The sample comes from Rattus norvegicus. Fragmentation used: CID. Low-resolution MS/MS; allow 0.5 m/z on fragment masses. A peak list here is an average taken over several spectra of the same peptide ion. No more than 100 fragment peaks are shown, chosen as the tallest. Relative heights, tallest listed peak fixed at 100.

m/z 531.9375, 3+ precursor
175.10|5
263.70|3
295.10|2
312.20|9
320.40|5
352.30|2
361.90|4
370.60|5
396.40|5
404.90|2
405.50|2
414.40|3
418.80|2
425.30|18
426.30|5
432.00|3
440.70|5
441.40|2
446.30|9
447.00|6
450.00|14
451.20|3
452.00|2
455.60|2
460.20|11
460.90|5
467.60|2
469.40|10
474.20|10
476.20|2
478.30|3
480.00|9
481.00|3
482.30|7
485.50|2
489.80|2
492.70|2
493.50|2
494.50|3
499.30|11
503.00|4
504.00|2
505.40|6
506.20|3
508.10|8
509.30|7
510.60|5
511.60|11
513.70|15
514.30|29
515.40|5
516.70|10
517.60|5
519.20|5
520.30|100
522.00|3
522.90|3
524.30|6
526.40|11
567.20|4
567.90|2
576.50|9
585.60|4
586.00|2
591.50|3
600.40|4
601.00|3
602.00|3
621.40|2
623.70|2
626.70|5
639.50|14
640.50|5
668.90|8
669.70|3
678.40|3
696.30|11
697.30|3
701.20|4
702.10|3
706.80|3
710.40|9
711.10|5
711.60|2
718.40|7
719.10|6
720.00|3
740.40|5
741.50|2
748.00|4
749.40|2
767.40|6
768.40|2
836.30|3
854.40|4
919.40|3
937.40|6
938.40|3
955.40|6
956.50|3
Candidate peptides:
1) VGTHEGDASTLTIHR, almost certain
Explained intensity: 31%; Cleavages seen: 11 of 14; Stretches of unproven order: V1-G2, H4-E5, G6-D7
Interpreted peaks:
| m/z | ion |
|---|---|
| 175.10 | y1 |
| 312.20 | y2 |
| 425.30 | y3 |
| 426.30 | y3 13C |
| 446.30 | y12^3 |
| 450.00 | y8^2 |
| 469.40 | b10-H2O^2 |
| 474.20 | b14^3 or y13-H2O^3 |
| 480.00 | y13^3 |
| 524.30 | b5 |
| 526.40 | y4 |
| 576.50 | b12-H2O^2 |
| 621.40 | y5-H2O |
| 639.50 | y5 |
| 640.50 | y5 13C |
| 668.90 | y12^2 |
| 696.30 | b7 |
| 697.30 | b7 13C |
| 710.40 | b14^2 or y13-H2O^2 |
| 740.40 | y6 |
| 741.50 | y6 13C |
| 767.40 | b8 |
| 768.40 | b8 13C |
| 854.40 | b9 |
| 955.40 | b10 |
| 956.50 | b10 13C |